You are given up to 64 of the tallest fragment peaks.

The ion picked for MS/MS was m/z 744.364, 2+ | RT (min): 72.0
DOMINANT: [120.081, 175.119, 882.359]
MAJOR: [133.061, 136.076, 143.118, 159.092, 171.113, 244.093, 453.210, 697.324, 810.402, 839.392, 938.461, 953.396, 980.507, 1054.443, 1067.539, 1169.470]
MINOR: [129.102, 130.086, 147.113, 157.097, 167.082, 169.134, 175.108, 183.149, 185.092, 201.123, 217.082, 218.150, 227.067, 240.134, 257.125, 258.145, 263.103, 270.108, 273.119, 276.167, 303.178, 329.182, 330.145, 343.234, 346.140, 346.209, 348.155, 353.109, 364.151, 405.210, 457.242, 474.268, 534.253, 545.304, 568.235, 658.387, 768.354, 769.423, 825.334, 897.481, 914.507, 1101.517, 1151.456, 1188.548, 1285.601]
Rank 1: DQSGWQQLAQQAK, 0.90
Modified residues: none | Backbone bonds with an ion: 8 of 12 | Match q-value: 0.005 | Order taken from the database: D1-Q2, S3-W5
Labelled peaks: y1 147.113, y2 218.150, y3 346.209, y4 474.268, y5 545.304, y6 658.387, y8 914.507, b2 244.093, y1-H2O 129.102, y1-NH3 130.086, y2-NH3 201.123, y3-NH3 329.182, y4-NH3 457.242, y7-NH3 769.423, y8-NH3 897.481, b2-NH3 227.067, immonium W 159.092

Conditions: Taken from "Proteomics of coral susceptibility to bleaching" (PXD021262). Conditions of this sample: organism: Montipora capitata; material: coral tissue and skeletal matrix. Cleavage enzyme: trypsin. The instrument in this experiment was Q Exactive; ions were fragmented by HCD.